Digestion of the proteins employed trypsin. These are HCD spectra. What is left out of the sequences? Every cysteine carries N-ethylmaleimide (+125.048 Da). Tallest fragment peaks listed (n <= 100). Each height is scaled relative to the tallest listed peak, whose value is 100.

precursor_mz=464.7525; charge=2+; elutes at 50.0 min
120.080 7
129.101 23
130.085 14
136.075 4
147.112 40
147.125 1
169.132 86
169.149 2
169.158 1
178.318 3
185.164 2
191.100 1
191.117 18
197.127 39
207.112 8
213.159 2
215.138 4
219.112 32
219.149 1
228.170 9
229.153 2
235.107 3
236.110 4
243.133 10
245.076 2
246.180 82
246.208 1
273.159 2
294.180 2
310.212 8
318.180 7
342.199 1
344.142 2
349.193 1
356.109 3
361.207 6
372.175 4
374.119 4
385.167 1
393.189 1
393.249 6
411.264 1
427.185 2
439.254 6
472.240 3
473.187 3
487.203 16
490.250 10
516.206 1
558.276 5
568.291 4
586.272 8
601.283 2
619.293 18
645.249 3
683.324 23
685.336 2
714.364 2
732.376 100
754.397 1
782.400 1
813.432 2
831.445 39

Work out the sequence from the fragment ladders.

The precursor, m/z 464.7525 with charge state 2+, has neutral mass 927.490 Da.

The y ions, taken from the C-terminus, build up from water plus a proton (19.018):
y1 147.112: +128.094 = K
y2 246.180: +99.068 = V
y3 361.207: +115.027 = D
y4 490.250: +129.043 = E
y5 619.293: +129.043 = E
y6 732.376: +113.083 = L/I
y7 831.445: +99.069 = V
Mass difference, last y ion to MH+: 97.05 = P

b-ion series, N-terminus onward, starting at 1.007 (a proton):
b2 197.127: +196.120 = a gap that may be P + V (this step gives no order)
b3 310.212: +113.085 = L/I
b4 439.254: +129.042 = E
b5 568.291: +129.037 = E
b6 683.324: +115.033 = D
Delta (MH+ - H2O - last b): 227.16 = a gap that may be K + V (this step gives no order)

The spectrum matches PVLEEDVK, whose calculated mass is 927.491 Da. The masses do not tell L from I, so that choice is not read from the ladders.

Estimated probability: 99%
Peak annotations: 129.101 is y1-H2O; 130.085 is y1-NH3; 147.112 is y1; 169.132 is a2; 185.164 is int(VL-CO); 197.127 is b2; 213.159 is int(VL); 215.138 is int(LE-CO); 228.170 is y2-H2O; 229.153 is y2-NH3; 243.133 is int(LE); 245.076 is int(ED); 246.180 is y2; 310.212 is b3; 342.199 is int(VLE); 344.142 is int(EDV); 356.109 is int(EED-H2O); 361.207 is y3; 372.175 is int(LEE); 374.119 is int(EED); 439.254 is b4; 472.240 is y4-H2O; 473.187 is int(EEDV); 487.203 is int(LEED); 490.250 is y4; 568.291 is b5; 601.283 is y5-H2O; 619.293 is y5; 683.324 is b6; 714.364 is y6-H2O; 732.376 is y6; 813.432 is y7-H2O; 831.445 is y7